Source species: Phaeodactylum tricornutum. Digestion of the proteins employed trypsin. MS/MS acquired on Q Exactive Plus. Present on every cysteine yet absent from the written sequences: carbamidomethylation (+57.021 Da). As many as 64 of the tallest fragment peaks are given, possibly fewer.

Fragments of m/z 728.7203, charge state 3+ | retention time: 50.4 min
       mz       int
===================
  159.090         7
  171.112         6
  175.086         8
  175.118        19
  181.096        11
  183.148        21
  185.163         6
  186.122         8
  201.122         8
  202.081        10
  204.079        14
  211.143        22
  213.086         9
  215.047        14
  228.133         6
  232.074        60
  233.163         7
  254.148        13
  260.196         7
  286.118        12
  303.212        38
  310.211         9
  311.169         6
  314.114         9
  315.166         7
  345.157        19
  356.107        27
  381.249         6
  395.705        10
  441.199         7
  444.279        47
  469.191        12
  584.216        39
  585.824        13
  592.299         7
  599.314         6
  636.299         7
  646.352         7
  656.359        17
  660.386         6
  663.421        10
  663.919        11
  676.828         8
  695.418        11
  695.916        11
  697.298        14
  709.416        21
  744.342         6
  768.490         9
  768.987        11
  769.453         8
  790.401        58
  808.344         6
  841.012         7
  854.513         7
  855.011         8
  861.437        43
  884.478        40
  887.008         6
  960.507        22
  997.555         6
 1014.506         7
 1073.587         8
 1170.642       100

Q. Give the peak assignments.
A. int. GL = 171.112, y1+ = 175.118, int. IP-CO = 183.148, int. LS = 201.122, int. SN = 202.081, a2+ = 204.079, int. IP = 211.143, int. NI = 228.133, b2+ = 232.074, y2+ = 303.212, int. PLV = 310.211, int. LSN = 315.166, b3+ = 345.157, int. PLVA = 381.249, y7++ = 395.705, y11++ = 585.824, y5+ = 592.299, y7+ = 790.401, y8+ = 861.437, y9+ = 960.507, b10+ = 1014.506, y10+ = 1073.587, y11+ = 1170.642

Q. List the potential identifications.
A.
1) ACIANGLSNIPLVAPTSSDKR (high, 99%)

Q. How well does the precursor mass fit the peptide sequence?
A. Theoretical m/z 728.7196; mass error +1.0 ppm.

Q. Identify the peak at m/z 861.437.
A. The annotation at m/z 861.437 is y8+, which stands for the last 8 residues (APTSSDKR), charge 1+.